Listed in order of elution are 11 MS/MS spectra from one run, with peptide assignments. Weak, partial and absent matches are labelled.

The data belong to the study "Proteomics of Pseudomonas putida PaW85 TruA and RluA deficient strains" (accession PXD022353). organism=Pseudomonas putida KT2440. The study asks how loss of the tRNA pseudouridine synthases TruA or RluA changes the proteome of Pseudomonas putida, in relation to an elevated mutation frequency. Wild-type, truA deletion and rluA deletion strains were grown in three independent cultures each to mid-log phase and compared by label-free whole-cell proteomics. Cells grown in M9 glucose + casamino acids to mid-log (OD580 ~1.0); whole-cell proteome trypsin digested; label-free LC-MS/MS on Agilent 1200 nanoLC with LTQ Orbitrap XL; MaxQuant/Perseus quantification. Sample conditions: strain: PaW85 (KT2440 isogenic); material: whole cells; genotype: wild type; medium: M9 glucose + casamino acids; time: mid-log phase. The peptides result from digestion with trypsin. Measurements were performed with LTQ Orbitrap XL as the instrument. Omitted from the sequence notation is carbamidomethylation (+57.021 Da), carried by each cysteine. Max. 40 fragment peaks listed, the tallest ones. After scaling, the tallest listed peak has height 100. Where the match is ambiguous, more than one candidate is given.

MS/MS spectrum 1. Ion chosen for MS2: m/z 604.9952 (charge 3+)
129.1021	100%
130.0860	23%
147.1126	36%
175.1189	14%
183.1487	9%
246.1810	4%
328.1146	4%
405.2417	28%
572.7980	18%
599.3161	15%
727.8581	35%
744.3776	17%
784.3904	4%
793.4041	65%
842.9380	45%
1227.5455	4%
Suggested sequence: KVGESLREVEPDDLVK (prob. 90%)
Peak identities:
mz,ion
147.11,y1
246.18,y2
793.40,y14^2
842.94,y15^2
727.86,b13^2
129.10,y1-H2O
130.09,y1-NH3
599.32,precursor-NH3^3
328.11,int. PDD

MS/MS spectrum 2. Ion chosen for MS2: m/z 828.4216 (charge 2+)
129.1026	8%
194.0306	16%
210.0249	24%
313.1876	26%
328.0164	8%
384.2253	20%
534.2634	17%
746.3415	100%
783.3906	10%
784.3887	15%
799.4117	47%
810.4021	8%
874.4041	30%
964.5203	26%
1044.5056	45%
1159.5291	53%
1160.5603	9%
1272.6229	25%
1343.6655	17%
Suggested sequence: IAQALDGLQPDTGSGGR (prob. 90%)
Peak identities:
mz,ion
534.26,y6
746.34,y8
874.40,y9
1044.51,y11
1159.53,y12
1272.62,y13
1343.67,y14
313.19,b3
384.23,b4

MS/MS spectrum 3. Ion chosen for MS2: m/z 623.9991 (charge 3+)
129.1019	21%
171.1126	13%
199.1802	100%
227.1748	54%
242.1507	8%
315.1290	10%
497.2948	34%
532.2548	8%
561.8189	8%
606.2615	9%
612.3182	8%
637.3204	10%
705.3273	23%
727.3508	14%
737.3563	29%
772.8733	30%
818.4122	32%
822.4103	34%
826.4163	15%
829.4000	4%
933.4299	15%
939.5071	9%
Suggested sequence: LIVAAEGNYLVDDHGRK (prob. 99%)
Peak identities:
mz,ion
497.29,y4
612.32,y5
727.35,y6
826.42,y7
939.51,y8
637.32,y11^2
737.36,y13^2
772.87,y14^2
822.41,y15^2
227.17,b2
129.10,y1-H2O
199.18,a2
171.11,int. VA
242.15,int. VAA

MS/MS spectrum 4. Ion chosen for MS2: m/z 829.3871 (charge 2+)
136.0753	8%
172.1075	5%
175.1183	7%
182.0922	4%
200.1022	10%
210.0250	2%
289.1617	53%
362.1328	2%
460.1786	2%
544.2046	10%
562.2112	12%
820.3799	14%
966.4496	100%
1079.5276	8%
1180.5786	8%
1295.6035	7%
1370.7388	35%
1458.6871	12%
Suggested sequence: QAYDTLPYSESEVR (prob. 90%)
Peak identities:
mz,ion
175.12,y1
966.45,y8
1079.53,y9
1180.58,y10
1295.60,y11
200.10,b2
182.09,b2-H2O
460.18,b4-H2O
562.21,b5-NH3
172.11,a2
820.38,precursor-H2O^2
136.08,immonium Y

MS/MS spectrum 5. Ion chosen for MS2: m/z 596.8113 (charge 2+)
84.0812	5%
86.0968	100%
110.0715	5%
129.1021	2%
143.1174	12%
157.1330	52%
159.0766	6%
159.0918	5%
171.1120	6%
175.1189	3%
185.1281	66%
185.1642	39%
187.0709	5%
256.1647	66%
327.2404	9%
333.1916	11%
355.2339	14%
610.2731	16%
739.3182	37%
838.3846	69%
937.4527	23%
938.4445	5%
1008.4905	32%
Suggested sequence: ALAVVEQFCR (prob. 99%)
Peak identities:
mz,ion
175.12,y1
610.27,y4
739.32,y5
838.38,y6
937.45,y7
1008.49,y8
185.13,b2
256.16,b3
355.23,b4
157.13,a2
327.24,a4
143.12,int. AV-CO
171.11,int. AV
86.10,immonium L/I

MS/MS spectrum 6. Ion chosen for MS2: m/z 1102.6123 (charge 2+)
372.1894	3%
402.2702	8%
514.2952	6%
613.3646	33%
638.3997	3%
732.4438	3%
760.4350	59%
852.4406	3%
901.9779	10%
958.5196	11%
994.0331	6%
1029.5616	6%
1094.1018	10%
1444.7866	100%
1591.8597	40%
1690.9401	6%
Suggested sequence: KLNSAVFPGAQGGPLEHVIAAK (prob. 90%)
Peak identities:
mz,ion
402.27,y4
638.40,y6
1444.79,y15
1591.86,y16
1690.94,y17
514.30,b5
613.36,b6
760.44,b7
852.44,b17^2
901.98,b18^2
958.52,b19^2
994.03,b20^2
1029.56,b21^2
1094.10,precursor-NH3^2
372.19,int. NSAV

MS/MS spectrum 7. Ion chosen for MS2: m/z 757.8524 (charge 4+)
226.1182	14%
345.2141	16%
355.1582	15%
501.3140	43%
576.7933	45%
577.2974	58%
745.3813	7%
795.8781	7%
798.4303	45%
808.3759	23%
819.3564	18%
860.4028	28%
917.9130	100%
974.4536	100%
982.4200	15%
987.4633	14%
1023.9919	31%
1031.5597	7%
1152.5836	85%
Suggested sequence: SQQAAEGFYVLDECELRDTAEDGGIVR (prob. 90%)
Peak identities:
mz,ion
501.31,y5
745.38,y7
795.88,y14^2
860.40,y15^2
917.91,y16^2
974.45,y17^2
1023.99,y18^2
819.36,b8
982.42,b9

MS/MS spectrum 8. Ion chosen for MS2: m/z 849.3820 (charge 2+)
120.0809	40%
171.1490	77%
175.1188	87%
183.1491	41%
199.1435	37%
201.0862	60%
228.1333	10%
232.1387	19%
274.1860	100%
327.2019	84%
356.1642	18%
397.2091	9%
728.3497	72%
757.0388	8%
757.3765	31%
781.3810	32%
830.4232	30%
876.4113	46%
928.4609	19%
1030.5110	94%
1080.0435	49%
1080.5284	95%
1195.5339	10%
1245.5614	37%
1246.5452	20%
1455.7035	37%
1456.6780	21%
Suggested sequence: [Gln->pyro-Glu]-QMIFDGFNTSNEVGR (prob. 75%); else [Gln->pyro-Glu]-QMLFDGFNTSNEVGR (prob. 25%)
Peak identities (first sequence):
mz,ion
175.12,y1
232.14,y2
876.41,y8
1080.53,y10
1195.53,y11
1455.70,y13
728.35,y13^2
356.16,b3
120.08,immonium F

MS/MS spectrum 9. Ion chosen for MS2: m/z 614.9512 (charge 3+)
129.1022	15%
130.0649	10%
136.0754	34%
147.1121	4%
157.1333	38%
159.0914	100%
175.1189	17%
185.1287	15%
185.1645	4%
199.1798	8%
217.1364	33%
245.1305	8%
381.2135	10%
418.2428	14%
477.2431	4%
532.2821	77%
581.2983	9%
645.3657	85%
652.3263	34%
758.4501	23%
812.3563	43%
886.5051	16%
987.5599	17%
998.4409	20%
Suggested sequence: MLEATDLAWCAAESFK (prob. 90%)
Peak identities:
mz,ion
147.11,y1
381.21,y3
652.33,y6
812.36,y7
998.44,y8
245.13,b2
129.10,y1-H2O
217.14,a2
157.13,int. LA-CO
185.13,int. LA
159.09,immonium W

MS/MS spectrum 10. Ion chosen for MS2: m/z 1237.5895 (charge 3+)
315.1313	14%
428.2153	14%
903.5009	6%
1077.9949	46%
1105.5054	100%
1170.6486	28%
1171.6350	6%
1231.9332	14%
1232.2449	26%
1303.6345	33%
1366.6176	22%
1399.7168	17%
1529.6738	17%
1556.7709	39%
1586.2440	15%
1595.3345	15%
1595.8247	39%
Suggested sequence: DAQLLDTLEGEKKDPFMLHYNFPPFSVGECGR (prob. 60%)
Peak identities:
mz,ion
1105.51,y10
1366.62,y12
1529.67,y13
1077.99,y18^2
315.13,b3
428.22,b4
1556.77,b14
1303.63,b22^2
1231.93,precursor-NH3^3

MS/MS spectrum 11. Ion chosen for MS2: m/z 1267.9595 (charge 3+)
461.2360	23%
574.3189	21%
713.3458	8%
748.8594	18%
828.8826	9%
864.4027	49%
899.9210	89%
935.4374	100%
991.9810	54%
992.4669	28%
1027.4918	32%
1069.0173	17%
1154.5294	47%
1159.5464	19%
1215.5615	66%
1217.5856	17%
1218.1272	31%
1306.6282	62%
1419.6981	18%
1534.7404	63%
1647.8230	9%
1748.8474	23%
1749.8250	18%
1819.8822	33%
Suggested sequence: AFLHSHSYTGNPLACAAALATLDIFEQDNVIEANK (prob. 90%)
Peak identities:
mz,ion
461.24,y4
574.32,y5
1159.55,y10
1306.63,y11
1419.70,y12
1534.74,y13
1647.82,y14
1748.85,y15
1819.88,y16
1215.56,b11
713.35,b13^2
748.86,b14^2
828.88,b15^2
864.40,b16^2
899.92,b17^2
935.44,b18^2
991.98,b19^2
1027.49,b20^2
1069.02,b21-H2O^2